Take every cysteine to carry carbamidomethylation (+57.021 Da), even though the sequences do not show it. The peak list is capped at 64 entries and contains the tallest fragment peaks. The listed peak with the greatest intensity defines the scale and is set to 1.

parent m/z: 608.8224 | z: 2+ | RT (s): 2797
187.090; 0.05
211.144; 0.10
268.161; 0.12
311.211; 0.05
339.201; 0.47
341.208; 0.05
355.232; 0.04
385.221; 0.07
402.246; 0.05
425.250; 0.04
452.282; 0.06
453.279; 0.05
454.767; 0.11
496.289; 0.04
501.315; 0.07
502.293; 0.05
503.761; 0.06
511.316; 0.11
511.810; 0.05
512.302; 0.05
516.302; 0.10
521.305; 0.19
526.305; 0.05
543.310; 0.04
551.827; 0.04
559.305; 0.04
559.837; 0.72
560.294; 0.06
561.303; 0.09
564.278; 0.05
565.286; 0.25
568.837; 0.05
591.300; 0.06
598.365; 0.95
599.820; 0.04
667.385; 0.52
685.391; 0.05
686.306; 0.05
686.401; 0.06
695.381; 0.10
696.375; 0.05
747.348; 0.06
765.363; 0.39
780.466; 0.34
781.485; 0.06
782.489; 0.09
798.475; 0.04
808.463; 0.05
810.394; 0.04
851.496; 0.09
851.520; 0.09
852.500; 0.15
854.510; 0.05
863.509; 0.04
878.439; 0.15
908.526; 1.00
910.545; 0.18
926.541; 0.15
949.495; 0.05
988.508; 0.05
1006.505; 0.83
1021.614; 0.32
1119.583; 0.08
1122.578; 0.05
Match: PLGAIS(ph)PVLNR
ID confidence: 99%
Also possible: n/a
PTMs: phosphorylation on S6 | Formula: C51H90N15O17P | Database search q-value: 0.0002 | Precursor neutral mass: 1215.630 Da
Peak identities:
908.526,y9-H3PO4
598.365,y5
1006.505,y9
559.837,prec-H3PO4++
667.385,y6-H3PO4
339.201,b4
765.363,y6
780.466,y7-H3PO4
1021.614,y10-H3PO4
521.305,b6-H3PO4
878.439,y7
268.161,b3
511.316,y10-H3PO4++
454.767,y9-H3PO4++
211.144,b2
851.520,y8-H3PO4
1119.583,y10
501.315,y4
385.221,y3-NH3
747.348,y6-H2O
560.294,y10++
452.282,b5
503.761,y9++
402.246,y3
988.508,y9-H2O
949.495,y8
355.232,internal LGAI
599.820,prec-H2O++

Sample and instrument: The sample was prepared from Homo sapiens. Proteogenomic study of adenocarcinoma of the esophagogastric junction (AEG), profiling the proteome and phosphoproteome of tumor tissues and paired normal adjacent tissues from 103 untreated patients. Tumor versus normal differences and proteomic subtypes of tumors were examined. The digestion used trypsin. Acquired on autoflex.